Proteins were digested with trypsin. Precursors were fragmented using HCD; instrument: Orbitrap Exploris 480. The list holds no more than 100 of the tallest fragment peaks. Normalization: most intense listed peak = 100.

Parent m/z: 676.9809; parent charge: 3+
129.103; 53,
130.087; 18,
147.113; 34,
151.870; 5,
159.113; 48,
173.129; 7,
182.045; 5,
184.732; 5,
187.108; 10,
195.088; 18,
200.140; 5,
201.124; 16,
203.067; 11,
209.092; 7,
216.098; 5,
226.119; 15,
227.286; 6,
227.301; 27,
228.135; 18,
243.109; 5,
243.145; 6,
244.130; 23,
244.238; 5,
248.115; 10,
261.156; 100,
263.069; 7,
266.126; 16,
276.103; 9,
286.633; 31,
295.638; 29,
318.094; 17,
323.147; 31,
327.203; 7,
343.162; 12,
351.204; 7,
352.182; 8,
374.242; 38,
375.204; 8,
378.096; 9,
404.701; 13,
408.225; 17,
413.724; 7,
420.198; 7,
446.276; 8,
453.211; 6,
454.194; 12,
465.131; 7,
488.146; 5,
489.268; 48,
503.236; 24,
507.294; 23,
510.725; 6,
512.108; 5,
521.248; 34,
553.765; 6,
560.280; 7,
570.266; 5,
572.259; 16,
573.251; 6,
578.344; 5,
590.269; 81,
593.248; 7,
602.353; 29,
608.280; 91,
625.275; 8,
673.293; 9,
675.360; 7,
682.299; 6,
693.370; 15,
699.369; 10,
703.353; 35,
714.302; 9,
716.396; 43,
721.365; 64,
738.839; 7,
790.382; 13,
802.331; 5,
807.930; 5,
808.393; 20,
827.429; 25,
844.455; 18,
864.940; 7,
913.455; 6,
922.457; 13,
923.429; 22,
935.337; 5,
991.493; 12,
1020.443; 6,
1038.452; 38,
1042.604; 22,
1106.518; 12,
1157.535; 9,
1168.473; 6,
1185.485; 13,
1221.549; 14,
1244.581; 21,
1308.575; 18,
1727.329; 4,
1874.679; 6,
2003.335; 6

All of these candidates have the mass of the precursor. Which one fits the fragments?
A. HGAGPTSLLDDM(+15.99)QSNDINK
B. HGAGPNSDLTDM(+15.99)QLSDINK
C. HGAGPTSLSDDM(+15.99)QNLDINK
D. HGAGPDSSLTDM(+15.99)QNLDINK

C fits best. b and y ions matched to peaks: 12 for A, 8 for B, 26 for C and 19 for D.

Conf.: 99%
Fragment ions: 147.113 -> y1; 261.156 -> y2; 374.242 -> y3; 489.268 -> y4; 602.353 -> y5; 716.396 -> y6; 844.455 -> y7; 991.493 -> y8; 1106.518 -> y9; 553.765 -> y9^2; 1221.549 -> y10; 1308.575 -> y11; 195.088 -> b2; 266.126 -> b3; 323.147 -> b4; 420.198 -> b5; 521.248 -> b6; 608.280 -> b7; 721.365 -> b8; 808.393 -> b9; 404.701 -> b9^2; 923.429 -> b10; 1038.452 -> b11; 1185.485 -> b12; 593.248 -> b12^2; 714.302 -> b14^2; 129.103 -> y1-H2O; 130.087 -> y1-NH3; 243.145 -> y2-H2O; 244.130 -> y2-NH3; 699.369 -> y6-NH3; 827.429 -> y7-NH3; 413.724 -> y7-H2O^2; 1244.581 -> y11-CH4SO; 248.115 -> b3-H2O; 503.236 -> b6-H2O; 590.269 -> b7-H2O; 295.638 -> b7-H2O^2; 703.353 -> b8-H2O; 352.182 -> b8-H2O^2; 790.382 -> b9-H2O; 453.211 -> b10-H2O^2; 1020.443 -> b11-H2O; 510.725 -> b11-H2O^2; 693.370 -> a8; 173.129 -> internal SL-CO; 200.140 -> internal NL-CO; 201.124 -> internal SL; 203.067 -> internal SD; 226.119 -> internal AGP; 228.135 -> internal NL; 243.109 -> internal QN; 263.069 -> internal DM(+15.99); 276.103 -> internal M(+15.99)Q; 318.094 -> internal SDD; 343.162 -> internal NLD; 378.096 -> internal DDM(+15.99); 465.131 -> internal SDDM(+15.99)